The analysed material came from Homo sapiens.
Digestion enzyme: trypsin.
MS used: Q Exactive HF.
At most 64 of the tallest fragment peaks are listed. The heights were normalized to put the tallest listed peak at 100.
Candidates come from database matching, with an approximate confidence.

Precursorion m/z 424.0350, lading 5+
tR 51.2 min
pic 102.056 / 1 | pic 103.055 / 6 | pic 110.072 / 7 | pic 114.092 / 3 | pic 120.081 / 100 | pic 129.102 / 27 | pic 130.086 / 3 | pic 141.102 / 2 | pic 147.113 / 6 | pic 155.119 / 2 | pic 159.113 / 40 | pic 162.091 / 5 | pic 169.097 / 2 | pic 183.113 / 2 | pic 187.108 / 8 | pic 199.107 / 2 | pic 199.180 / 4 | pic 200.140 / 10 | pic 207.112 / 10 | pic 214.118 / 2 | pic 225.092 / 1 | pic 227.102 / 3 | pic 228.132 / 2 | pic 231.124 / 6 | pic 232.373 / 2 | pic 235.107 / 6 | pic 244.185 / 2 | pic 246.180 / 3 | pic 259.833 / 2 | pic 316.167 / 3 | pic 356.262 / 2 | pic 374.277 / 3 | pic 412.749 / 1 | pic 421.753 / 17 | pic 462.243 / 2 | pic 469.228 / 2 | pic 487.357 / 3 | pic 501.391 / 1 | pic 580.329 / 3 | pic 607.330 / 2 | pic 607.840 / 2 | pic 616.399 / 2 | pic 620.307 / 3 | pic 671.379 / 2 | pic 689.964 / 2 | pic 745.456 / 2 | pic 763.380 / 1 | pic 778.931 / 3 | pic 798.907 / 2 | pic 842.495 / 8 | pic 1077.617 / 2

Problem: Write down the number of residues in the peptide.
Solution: Peptide length = 18 residues.

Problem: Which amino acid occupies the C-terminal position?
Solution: Lysine, K.

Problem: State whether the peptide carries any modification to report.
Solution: None to report.

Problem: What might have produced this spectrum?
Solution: FSVNLDVKHFSPEELKVK, probability 0.99

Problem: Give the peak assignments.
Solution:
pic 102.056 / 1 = E immonium | pic 103.055 / 6 = ? | pic 110.072 / 7 = H immonium | pic 114.092 / 3 = ? | pic 120.081 / 100 = F immonium | pic 129.102 / 27 = y1-H2O | pic 130.086 / 3 = y1-NH3 | pic 141.102 / 2 = ? | pic 147.113 / 6 = y1 | pic 155.119 / 2 = ? | pic 159.113 / 40 = internal SV-CO | pic 162.091 / 5 = ? | pic 169.097 / 2 = internal SV-H2O | pic 183.113 / 2 = ? | pic 187.108 / 8 = internal SV | pic 199.107 / 2 = internal PE-CO | pic 199.180 / 4 = ? | pic 200.140 / 10 = internal NL-CO | pic 207.112 / 10 = a2 | pic 214.118 / 2 = internal VN | pic 225.092 / 1 = ? | pic 227.102 / 3 = internal PE | pic 228.132 / 2 = internal NL | pic 231.124 / 6 = ? | pic 232.373 / 2 = ? | pic 235.107 / 6 = b2 | pic 244.185 / 2 = y4++ | pic 246.180 / 3 = y2 | pic 259.833 / 2 = ? | pic 316.167 / 3 = b3-H2O | pic 356.262 / 2 = ? | pic 374.277 / 3 = y3 | pic 412.749 / 1 = y7-H2O++ | pic 421.753 / 17 = y7++ | pic 462.243 / 2 = ? | pic 469.228 / 2 = internal PEEL | pic 487.357 / 3 = y4 | pic 501.391 / 1 = ? | pic 580.329 / 3 = ? | pic 607.330 / 2 = y10++ | pic 607.840 / 2 = ? | pic 616.399 / 2 = y5 | pic 620.307 / 3 = ? | pic 671.379 / 2 = y11++ | pic 689.964 / 2 = ? | pic 745.456 / 2 = ? | pic 763.380 / 1 = ? | pic 778.931 / 3 = ? | pic 798.907 / 2 = ? | pic 842.495 / 8 = y7 | pic 1077.617 / 2 = ?

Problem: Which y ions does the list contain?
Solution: y1, y2, y3, y4, y5, y7, y10 and y11.

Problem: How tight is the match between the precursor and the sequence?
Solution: From the calculated m/z, 424.0346, an error of +1.0 ppm follows.